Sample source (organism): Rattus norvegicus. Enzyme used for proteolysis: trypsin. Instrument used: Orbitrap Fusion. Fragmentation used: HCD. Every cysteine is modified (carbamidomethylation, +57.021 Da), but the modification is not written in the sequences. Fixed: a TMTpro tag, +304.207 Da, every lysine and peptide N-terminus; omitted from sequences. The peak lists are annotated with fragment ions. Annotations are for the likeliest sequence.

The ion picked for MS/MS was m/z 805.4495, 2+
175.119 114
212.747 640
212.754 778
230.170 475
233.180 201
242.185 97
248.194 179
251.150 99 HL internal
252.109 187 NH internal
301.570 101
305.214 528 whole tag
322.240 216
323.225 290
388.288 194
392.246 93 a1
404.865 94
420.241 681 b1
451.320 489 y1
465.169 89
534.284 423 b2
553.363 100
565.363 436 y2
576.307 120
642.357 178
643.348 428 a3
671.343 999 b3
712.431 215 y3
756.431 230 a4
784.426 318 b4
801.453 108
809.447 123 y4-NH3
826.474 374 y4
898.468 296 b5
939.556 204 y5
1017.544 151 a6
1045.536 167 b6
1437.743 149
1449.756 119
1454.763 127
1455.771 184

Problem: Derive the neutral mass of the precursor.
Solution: 1608.884 Da, from (m/z − 1.00728) × 2.

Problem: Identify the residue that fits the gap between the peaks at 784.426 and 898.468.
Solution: Subtraction gives 114.042, which matches the residue mass of asparagine (N) (114.043).

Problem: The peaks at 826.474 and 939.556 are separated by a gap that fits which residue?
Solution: The spacing comes out at 113.082. That corresponds to leucine or isoleucine (L/I), residue mass 113.084.

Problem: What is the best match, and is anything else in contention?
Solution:
1. DNHLNFNK [99%]

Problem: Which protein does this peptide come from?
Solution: Intersectin-1 (Itsn1, Q9WVE9), residues 921 to 928.

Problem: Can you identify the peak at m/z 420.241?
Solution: m/z: 420.241 | Ion: b1 | Description: the first residue (D), charge 1+

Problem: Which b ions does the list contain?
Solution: b1, b2, b3, b4, b5 and b6.

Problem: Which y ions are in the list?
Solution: y1, y2, y3, y4 and y5.